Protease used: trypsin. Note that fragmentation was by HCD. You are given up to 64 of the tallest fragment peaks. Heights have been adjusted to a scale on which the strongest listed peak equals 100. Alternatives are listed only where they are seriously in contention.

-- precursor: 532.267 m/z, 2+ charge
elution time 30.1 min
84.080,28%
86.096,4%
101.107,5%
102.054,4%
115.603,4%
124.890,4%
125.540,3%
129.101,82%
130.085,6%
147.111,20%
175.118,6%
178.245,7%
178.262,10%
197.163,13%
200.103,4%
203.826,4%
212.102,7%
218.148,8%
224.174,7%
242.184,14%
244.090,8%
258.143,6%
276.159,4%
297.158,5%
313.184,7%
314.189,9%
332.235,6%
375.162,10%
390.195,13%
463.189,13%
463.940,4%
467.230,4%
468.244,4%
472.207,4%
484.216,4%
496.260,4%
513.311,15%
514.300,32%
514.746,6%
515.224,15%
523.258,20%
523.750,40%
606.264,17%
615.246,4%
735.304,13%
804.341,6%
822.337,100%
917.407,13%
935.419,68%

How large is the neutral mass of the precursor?
Evaluating 2 × (m/z − 1.00728) gives 1062.519 Da.

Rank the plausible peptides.
KLSESENEK (prob. 99%)

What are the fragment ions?
147.111 -> y1; 390.195 -> y3; 606.264 -> y5; 735.304 -> y6; 822.337 -> y7; 935.419 -> y8; 242.184 -> b2; 917.407 -> b8; 129.101 -> y1-18; 130.085 -> y1-17; 258.143 -> y2-18; 224.174 -> b2-18; 101.107 -> a1; 523.258 -> p-18^2+; 523.750 -> p-17^2+; 244.090 -> int. EN; 84.080 -> K-17 immonium; 86.096 -> L/I immonium; 102.054 -> E immonium

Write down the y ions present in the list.
y1, y3, y5, y6, y7 and y8.

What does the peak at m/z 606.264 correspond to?
m/z 606.264 = y5; the last 5 residues (SENEK), charge 1+.

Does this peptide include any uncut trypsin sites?
Missed cleavages: 1; C-terminal to K1.

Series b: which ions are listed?
b2 and b8.